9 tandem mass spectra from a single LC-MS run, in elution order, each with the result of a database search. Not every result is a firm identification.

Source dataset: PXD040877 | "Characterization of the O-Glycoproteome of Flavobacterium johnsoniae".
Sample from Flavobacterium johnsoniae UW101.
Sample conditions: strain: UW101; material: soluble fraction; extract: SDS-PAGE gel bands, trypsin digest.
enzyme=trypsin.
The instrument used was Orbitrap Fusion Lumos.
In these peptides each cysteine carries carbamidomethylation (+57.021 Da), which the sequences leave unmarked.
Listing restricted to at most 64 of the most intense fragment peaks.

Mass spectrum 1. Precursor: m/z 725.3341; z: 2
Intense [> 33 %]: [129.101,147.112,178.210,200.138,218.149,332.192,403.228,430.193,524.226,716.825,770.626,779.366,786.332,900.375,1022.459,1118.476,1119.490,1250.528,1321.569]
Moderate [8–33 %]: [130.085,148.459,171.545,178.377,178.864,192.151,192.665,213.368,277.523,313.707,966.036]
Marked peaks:
  129.101 y_1-H2O+
  130.085 y_1-NH3+
  147.112 y_1+
  200.138 b_2+
  218.149 y_2+
  332.192 y_3+
  403.228 y_4+
  524.226 b_9++
  716.825 precursor-NH3++
  779.366 y_7+
  786.332 b_7+
  900.375 b_8+
  1118.476 b_10+
  1250.528 y_11+
  1321.569 y_12+
Peptide call: KANNNEDNFANAK [99%]
PTMs: none
Elemental formula: C59H92N20O23
Mass error: -7.4 ppm
Explained intensity: 62%
Bond coverage: 9 of 12
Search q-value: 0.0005

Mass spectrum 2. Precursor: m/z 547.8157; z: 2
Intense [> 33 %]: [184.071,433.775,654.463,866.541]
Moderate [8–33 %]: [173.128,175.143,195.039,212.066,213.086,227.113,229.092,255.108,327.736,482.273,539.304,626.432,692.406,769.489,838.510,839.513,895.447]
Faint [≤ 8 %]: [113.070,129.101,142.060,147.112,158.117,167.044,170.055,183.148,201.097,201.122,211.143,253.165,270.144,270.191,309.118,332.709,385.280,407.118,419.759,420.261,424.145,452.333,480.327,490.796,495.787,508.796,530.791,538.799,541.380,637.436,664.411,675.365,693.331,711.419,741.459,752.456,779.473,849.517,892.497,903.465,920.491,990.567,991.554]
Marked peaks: nothing assigned
Peptide call: unknown

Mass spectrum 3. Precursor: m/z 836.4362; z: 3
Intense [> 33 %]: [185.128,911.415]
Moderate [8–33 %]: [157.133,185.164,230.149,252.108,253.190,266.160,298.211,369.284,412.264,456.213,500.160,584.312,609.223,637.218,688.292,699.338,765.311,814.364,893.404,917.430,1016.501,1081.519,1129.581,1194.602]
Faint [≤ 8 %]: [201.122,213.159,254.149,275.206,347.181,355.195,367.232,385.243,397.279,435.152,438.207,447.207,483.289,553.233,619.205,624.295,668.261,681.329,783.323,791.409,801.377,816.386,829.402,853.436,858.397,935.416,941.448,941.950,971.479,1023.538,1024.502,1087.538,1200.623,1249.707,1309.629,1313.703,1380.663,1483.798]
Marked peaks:
  157.133 a_2+
  185.128 b_2+
  185.164 int(LV-CO)
  201.122 int(VT)
  213.159 int(LV)
  230.149 int(TK)
  254.149 int(PGV)
  266.160 int(HK)
  275.206 y_2+
  298.211 b_3+
  355.195 int(PGVT)
  369.284 a_4+
  385.243 int(ALVT)
  397.279 b_4+
  412.264 y_3+
  435.152 int(TM(ox)AD)
  438.207 int(GDHK)
  447.207 y_8-H2O++
  456.213 y_8++
  500.160 int(PDDGD)
  584.312 y_5+
  637.218 int(PDDGDH)
  681.329 y_6-H2O+
  699.338 y_6+
  814.364 y_7+
  893.404 y_8-H2O+
  911.415 y_8+
  941.448 y_18++
  941.950 y_18++ M+1
  1024.502 y_9+
  1081.519 y_10+
  1194.602 y_11+
  1249.707 b_13-CH4SO+
  1309.629 y_12+
  1313.703 b_13+
  1380.663 y_13+
  1483.798 b_15+
Peptide call: IALVTKPGVTM(ox)ADLGIPDDGDHKK [75%]; or IALVTKP(ox)GVTMADLGIPDDGDHKK [25%]
Positional isomers that this scan does not fully resolve.

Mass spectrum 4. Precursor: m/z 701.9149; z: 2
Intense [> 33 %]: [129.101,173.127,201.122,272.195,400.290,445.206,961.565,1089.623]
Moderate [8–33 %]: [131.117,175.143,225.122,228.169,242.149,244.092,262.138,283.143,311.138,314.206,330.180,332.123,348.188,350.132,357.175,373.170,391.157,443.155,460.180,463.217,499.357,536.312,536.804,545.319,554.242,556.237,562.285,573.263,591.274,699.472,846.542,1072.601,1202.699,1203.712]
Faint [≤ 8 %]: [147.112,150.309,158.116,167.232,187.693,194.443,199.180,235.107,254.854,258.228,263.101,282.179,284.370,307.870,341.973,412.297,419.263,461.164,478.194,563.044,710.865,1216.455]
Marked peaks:
  158.116 y_1-NH3+
  173.127 a_2+
  175.143 y_1+
  201.122 b_2+
  228.169 int(VK)
  235.107 int(FS)
  242.149 int(IQ)
  244.092 int(QD)
  263.101 int(DF)
  272.195 y_2+
  314.206 b_3+
  330.180 int(FSI-H2O)
  332.123 int(DFS-H2O)
  348.188 int(FSI)
  350.132 int(DFS)
  357.175 int(IQD)
  391.157 int(QDF)
  400.290 y_3+
  463.217 int(DFSI)
  478.194 int(QDFS)
  499.357 y_4+
  536.312 y_9-H2O++
  536.804 y_9-NH3++
  545.319 y_9++
  699.472 y_6+
  846.542 y_7+
  961.565 y_8+
  1072.601 y_9-NH3+
  1089.623 y_9+
  1202.699 y_10+
  1203.712 y_10+ M+1
Peptide call: SLIQDFSIVKPK(me2) [65%]; or something else [35%]

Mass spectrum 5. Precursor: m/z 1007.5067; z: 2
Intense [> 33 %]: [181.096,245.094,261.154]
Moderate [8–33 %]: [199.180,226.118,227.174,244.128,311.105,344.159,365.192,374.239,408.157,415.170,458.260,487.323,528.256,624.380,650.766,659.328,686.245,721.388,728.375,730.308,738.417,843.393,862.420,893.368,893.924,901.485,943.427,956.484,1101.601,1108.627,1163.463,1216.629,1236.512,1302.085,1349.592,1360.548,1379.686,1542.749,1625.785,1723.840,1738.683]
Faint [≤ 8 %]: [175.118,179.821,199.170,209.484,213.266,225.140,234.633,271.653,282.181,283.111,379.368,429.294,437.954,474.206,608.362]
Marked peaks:
  199.180 a_2+
  227.174 b_2+
  244.128 y_2-NH3+
  261.154 y_2+
  365.192 int(NHL)
  374.239 y_3+
  408.157 int(PM(ox)Y)
  415.170 int(YNH)
  487.323 y_4+
  528.256 int(LYNH)
  624.380 y_5+
  686.245 int(PM(ox)YYD)
  738.417 y_6+
  893.924 y_14++
  901.485 y_7+
  1101.601 y_9+
  1216.629 y_10+
  1379.686 y_11+
  1542.749 y_12+
  1625.785 y_13-CH4SO+
Peptide call: LLPM(ox)YYDSLYNHLLNK via the M+1 peak [95%]
PTMs: oxidation on M4
Elemental formula: C94H141N21O26S
Explained intensity: 42%
Bond coverage: 11 of 15
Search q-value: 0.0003

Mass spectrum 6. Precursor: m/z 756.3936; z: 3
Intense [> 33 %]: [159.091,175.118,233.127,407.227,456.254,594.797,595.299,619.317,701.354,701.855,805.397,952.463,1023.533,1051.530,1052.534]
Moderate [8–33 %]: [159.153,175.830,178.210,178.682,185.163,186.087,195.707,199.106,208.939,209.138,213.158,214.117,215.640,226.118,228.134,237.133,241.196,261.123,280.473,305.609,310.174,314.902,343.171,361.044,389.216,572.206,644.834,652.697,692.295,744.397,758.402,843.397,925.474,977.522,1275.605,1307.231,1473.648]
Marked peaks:
  159.091 imm. W
  310.174 y_2+
  343.171 b_3+
  389.216 y_3-H2O+
  407.227 y_3+
  456.254 b_4+
  594.797 b_9++
  595.299 b_9++ M+1
  619.317 b_5+
  701.354 b_11++
  701.855 b_11++ M+1
  805.397 b_6+
  952.463 b_7+
  977.522 y_8+
  1023.533 a_8+
  1051.530 b_8+
  1052.534 b_8+ M+1
Peptide call: RADIYWFVHVNILTEPYK via the M+3 peak [70%]; or RADIYWFVHVN(deam)ILTEPYK via the M+2 peak [20%]
Either deamidation, or the instrument picked a heavier isotope.

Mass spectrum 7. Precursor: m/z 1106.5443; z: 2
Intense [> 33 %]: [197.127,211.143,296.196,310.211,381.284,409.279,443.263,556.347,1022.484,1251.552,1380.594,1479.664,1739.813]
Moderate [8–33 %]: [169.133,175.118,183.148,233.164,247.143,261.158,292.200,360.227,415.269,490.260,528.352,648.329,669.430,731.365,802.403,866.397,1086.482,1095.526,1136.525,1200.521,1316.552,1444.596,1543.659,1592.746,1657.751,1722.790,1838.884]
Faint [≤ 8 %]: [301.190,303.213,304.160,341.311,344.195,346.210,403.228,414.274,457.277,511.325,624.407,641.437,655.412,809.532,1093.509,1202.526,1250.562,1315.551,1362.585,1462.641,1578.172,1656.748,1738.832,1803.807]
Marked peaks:
  175.118 y_1+
  183.148 a_2+
  211.143 b_2+
  292.200 b_3-H2O+
  296.196 int(PVV)
  304.160 y_2+
  310.211 b_3+
  346.210 int(VVF)
  360.227 int(VFI)
  381.284 a_4+
  403.228 y_3+
  409.279 b_4+
  443.263 int(PVVF)
  490.260 y_4+
  528.352 a_5+
  556.347 b_5+
  641.437 a_6+
  648.329 y_6+
  655.412 int(PVVFIV)
  669.430 b_6+
  731.365 y_7-CH4SO+
  802.403 y_8-CH4SO+
  866.397 y_8+
  1022.484 y_10-CH4SO+
  1086.482 y_10+
  1136.525 y_11-CH4SO+
  1200.521 y_11+
  1251.552 y_12-CH4SO+
  1315.551 y_12+
  1380.594 y_13-CH4SO+
  1444.596 y_13+
  1479.664 y_14-CH4SO+
  1543.659 y_14+
  1592.746 y_15-CH4SO+
  1656.748 y_15+
  1657.751 y_15+ M+1
  1739.813 y_16-CH4SO+
  1803.807 y_16+
  1838.884 y_17-CH4SO+
Peptide call: LPVVFIVEN(deam)NGYAM(ox)GTSVER [70%]; or LPVVFIVENN(deam)GYAM(ox)GTSVER [25%]
Positional isomers that this scan does not fully resolve.

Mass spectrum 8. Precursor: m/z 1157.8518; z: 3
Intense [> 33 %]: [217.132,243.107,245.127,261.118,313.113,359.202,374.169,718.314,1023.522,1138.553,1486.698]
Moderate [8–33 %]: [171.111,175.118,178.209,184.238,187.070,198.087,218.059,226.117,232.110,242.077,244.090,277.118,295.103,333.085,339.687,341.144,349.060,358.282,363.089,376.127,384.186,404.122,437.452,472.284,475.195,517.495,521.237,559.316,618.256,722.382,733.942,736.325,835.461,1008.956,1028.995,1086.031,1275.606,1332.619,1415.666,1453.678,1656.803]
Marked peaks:
  175.118 y_1+
  187.070 b_2+
  244.090 b_3+
  333.085 int(N(deam)GC)
  359.202 y_3+
  374.169 int(PFE)
  376.127 a_4+
  404.122 b_4+
  472.284 y_4+
  521.237 int(PFEF)
  559.316 y_5+
  722.382 y_6+
  736.325 int(PFEFNT)
  835.461 y_7+
  1023.522 y_9+
  1138.553 y_10+
  1275.606 y_11+
  1332.619 y_12+
  1415.666 y_13-CH4SO+
  1486.698 y_14-CH4SO+
  1656.803 y_16-CH4SO+
Peptide call: AN(deam)GCVPFEFNTIGIDDGIAM(ox)GHDGMLYSLPSR [85%]; or something else [15%]
PTMs: deamidation on N2 and oxidation on M20
Elemental formula: C150H227N39O50S3
Mass error: -7.1 ppm
Explained intensity: 51%
Bond coverage: 13 of 31
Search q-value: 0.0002

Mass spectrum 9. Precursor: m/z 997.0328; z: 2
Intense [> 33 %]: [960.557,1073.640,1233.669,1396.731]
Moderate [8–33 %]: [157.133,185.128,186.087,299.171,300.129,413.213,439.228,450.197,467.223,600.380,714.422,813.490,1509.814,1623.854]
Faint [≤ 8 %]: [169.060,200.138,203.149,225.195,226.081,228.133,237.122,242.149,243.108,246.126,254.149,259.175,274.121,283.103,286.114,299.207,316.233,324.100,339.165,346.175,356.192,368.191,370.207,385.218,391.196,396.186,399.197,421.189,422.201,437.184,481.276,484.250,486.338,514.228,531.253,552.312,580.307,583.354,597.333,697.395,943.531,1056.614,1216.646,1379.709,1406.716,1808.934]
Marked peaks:
  157.133 a_2+
  185.128 b_2+
  186.087 int(GQ)
  200.138 int(NL-CO)
  203.149 y_1+
  228.133 int(NL)
  242.149 b_3+
  243.108 int(QN)
  246.126 int(CI-CO)
  274.121 int(CI)
  286.114 int(NNG)
  299.171 int(IGQ)
  299.207 y_2-NH3+
  300.129 int(GQN)
  316.233 y_2+
  324.100 int(YC)
  356.192 int(QNL)
  370.207 b_4+
  391.196 int(NLY)
  399.197 int(NNGL)
  413.213 int(IGQN)
  421.189 int(CIF)
  437.184 int(LYC)
  467.223 b_5-NH3+
  484.250 b_5+
  486.338 y_4+
  580.307 b_6-NH3+
  583.354 y_5-NH3+
  597.333 b_6+
  600.380 y_5+
  697.395 y_6-NH3+
  714.422 y_6+
  813.490 y_7+
  943.531 y_8-NH3+
  960.557 y_8+
  1056.614 y_9-NH3+
  1073.640 y_9+
  1216.646 y_10-NH3+
  1233.669 y_10+
  1379.709 y_11-NH3+
  1396.731 y_11+
  1509.814 y_12+
  1623.854 y_13+
  1808.934 y_15+
Peptide call: AIGQNLYCIFVNNGLLR(me2) [90%]
PTMs: dimethylation on R17
Elemental formula: C90H145N25O24S
Mass error: -5.2 ppm
Explained intensity: 87%
Bond coverage: 14 of 16
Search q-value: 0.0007